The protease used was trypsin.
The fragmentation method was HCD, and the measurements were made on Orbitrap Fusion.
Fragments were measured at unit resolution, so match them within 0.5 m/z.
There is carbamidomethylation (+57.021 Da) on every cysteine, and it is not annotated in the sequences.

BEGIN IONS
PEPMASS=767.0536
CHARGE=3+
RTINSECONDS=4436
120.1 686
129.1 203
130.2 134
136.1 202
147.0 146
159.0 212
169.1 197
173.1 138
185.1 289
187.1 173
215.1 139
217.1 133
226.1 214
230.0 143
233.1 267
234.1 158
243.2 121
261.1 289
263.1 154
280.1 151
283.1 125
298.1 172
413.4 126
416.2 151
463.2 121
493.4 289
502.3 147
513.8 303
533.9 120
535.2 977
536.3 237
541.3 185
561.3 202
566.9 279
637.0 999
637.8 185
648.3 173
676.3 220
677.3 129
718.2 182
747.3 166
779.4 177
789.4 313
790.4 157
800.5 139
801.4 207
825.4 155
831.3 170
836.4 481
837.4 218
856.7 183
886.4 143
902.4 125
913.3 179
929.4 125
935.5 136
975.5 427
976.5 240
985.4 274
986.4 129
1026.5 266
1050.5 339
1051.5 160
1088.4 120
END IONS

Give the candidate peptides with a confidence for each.
TQCQSLLATFVDVGMLPQYK (0.99)

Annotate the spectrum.
120.1 = imm(F), 129.1 = y1-H2O, 136.1 = imm(Y), 147.0 = y1, 230.0 = b2, 535.2 = y4, 536.3 = y4 isotope, 648.3 = y5, 718.2 = b6, 779.4 = y6, 831.3 = b7, 836.4 = y7, 837.4 = y7 isotope, 902.4 = b8, 935.5 = y8, 975.5 = a9, 985.4 = b9-H2O, 986.4 = b9-H2O isotope, 1050.5 = y9, 1051.5 = y9 isotope